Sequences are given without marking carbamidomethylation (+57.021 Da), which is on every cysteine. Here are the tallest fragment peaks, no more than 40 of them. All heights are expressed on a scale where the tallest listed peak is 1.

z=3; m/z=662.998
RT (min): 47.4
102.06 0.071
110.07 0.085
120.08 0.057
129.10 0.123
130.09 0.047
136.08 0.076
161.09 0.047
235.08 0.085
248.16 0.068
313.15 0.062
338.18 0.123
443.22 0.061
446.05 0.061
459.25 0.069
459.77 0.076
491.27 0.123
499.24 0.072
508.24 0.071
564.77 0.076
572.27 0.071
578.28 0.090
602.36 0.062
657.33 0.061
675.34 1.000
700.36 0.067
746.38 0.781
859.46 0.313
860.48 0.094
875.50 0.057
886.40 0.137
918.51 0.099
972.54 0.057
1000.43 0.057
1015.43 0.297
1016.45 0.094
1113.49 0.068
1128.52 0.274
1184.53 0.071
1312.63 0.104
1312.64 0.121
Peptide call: KAGEGEQGEELLAPSGWTK
Confidence: secure, 99%
Other contenders: none
Modifications: none
Calculated mass: 1985.9694 Da
Matched intensity: 68%
Backbone bonds with an ion: 9 of 18
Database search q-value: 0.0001
Precursor neutral mass: 1985.972 Da
Annotated peaks:
102.06 0.071 "unassigned"
110.07 0.085 "unassigned"
120.08 0.057 "unassigned"
129.10 0.123 "unassigned"
130.09 0.047 "y_1-17"
136.08 0.076 "unassigned"
161.09 0.047 "unassigned"
235.08 0.085 "unassigned"
248.16 0.068 "y_2"
313.15 0.062 "int(APSG)"
338.18 0.123 "y_6^2+"
443.22 0.061 "b_5"
446.05 0.061 "unassigned"
459.25 0.069 "unassigned"
459.77 0.076 "unassigned"
491.27 0.123 "y_4"
499.24 0.072 "unassigned"
508.24 0.071 "unassigned"
564.77 0.076 "b_11^2+"
572.27 0.071 "b_6"
578.28 0.090 "unassigned"
602.36 0.062 "unassigned"
657.33 0.061 "precursor-17^3+"
675.34 1.000 "y_6"
700.36 0.067 "unassigned"
746.38 0.781 "y_7"
859.46 0.313 "y_8"
860.48 0.094 "unassigned"
875.50 0.057 "unassigned"
886.40 0.137 "b_9"
918.51 0.099 "unassigned"
972.54 0.057 "y_9"
1000.43 0.057 "unassigned"
1015.43 0.297 "b_10"
1016.45 0.094 "unassigned"
1113.49 0.068 "unassigned"
1128.52 0.274 "b_11"
1184.53 0.071 "unassigned"
1312.63 0.104 "unassigned"
1312.64 0.121 "b_13"

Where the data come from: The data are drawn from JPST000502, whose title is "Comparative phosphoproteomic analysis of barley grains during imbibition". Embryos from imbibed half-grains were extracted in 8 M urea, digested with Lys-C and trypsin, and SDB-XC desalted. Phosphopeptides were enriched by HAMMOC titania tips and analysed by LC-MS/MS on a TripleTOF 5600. Experimental condition: organism: Hordeum vulgare; strain: Golden Promise; material: embryo; extract: phosphopeptide enrichment (HAMMOC, titania). enzyme=trypsin. The experiment used TripleTOF 5600 as its mass spectrometer.